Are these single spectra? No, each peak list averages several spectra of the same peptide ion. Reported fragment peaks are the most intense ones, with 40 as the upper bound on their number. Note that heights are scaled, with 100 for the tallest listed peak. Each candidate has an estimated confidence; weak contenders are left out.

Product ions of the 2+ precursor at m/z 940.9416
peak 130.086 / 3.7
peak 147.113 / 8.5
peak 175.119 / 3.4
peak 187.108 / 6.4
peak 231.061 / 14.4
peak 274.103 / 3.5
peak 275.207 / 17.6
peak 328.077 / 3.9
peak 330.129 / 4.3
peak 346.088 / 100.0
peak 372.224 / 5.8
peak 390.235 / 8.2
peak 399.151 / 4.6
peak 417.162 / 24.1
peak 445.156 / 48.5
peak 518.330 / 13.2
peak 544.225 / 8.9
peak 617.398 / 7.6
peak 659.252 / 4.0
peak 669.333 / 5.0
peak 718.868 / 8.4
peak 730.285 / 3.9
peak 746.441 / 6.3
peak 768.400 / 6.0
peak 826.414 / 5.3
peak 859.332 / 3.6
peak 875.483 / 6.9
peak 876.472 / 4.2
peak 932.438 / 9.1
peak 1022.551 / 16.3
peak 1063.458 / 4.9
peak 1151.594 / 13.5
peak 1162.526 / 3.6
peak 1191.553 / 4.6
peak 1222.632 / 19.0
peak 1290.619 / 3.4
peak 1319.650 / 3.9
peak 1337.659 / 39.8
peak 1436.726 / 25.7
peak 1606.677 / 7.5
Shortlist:
1) DDDVVDAEFEEVKDKK, probability 0.99
Modifications: none
Intensity explained: 90%
From protein: Chaperone protein DnaK (dnaK, P0A6Y8)
Peak assignments:
y1-NH3: 130.09
y1: 147.11
b2: 231.06
y2: 275.21
b3-H2O: 328.08
int DDV: 330.13
b3: 346.09
y3-H2O: 372.22
y3: 390.24
a4: 417.16
b4: 445.16
y4: 518.33
b5: 544.23
y5: 617.40
b6: 659.25
y11++: 669.33
y12++: 718.87
b7: 730.29
y6: 746.44
y13++: 768.40
b8: 859.33
y7: 875.48
y7 13C: 876.47
y8: 1022.55
y9: 1151.59
y10: 1222.63
y11-H2O: 1319.65
y11: 1337.66
y12: 1436.73
b14: 1606.68

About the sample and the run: Source species: Escherichia coli. Ion dissociation was performed by HCD.